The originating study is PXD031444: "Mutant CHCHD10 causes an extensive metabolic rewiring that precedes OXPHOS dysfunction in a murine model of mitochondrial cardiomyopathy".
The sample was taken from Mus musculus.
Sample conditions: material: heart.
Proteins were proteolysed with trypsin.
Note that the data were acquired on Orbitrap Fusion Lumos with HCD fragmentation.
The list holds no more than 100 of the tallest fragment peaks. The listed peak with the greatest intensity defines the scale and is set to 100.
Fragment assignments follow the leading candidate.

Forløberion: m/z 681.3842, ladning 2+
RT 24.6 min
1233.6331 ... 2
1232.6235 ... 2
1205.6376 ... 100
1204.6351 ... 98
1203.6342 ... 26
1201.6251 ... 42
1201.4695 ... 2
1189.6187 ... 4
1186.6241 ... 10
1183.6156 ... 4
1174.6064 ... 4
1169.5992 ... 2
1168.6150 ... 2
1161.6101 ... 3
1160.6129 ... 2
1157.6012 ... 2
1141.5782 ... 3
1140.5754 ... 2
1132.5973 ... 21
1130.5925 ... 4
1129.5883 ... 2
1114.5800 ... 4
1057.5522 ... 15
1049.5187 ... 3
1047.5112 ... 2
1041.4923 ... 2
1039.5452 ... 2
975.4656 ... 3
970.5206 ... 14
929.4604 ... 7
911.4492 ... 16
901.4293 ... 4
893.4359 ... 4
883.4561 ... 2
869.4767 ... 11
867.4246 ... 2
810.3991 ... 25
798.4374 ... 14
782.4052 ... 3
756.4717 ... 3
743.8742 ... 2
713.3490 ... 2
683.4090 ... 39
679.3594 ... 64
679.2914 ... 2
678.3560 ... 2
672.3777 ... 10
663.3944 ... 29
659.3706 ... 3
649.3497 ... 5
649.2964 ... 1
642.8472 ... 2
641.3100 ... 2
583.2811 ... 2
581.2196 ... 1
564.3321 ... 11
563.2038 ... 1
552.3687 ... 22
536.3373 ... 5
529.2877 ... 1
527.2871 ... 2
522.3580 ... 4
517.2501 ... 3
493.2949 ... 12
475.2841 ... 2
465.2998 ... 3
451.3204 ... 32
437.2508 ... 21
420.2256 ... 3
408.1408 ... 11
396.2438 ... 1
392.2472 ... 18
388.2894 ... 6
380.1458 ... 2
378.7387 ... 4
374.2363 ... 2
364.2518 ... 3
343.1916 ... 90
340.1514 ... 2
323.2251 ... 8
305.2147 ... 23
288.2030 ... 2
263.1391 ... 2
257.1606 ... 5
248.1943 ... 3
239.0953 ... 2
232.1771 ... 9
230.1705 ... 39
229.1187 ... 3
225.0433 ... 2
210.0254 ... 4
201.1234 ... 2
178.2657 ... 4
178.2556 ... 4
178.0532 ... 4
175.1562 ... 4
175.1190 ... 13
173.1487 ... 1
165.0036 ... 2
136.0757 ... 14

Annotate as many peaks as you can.
- y1, 451.3204
- y2, 552.3687
- y3, 683.4090
- y4, 798.4374
- y5, 869.4767
- y6, 970.5206
- b1, 392.2472
- b2, 493.2949
- b3, 564.3321
- b4, 679.3594
- b5, 810.3991
- b6, 911.4492
- b2-H2O, 475.2841
- b6-H2O, 893.4359
- a1, 364.2518
- a2, 465.2998
- a3, 536.3373
- a5, 782.4052
- a6, 883.4561
- precursor-H2O^2, 672.3777
- tag ion, 305.2147

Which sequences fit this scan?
{"[TMTpro]-STADMTK[TMTpro]": 0.99}

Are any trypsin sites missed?
Count: 0.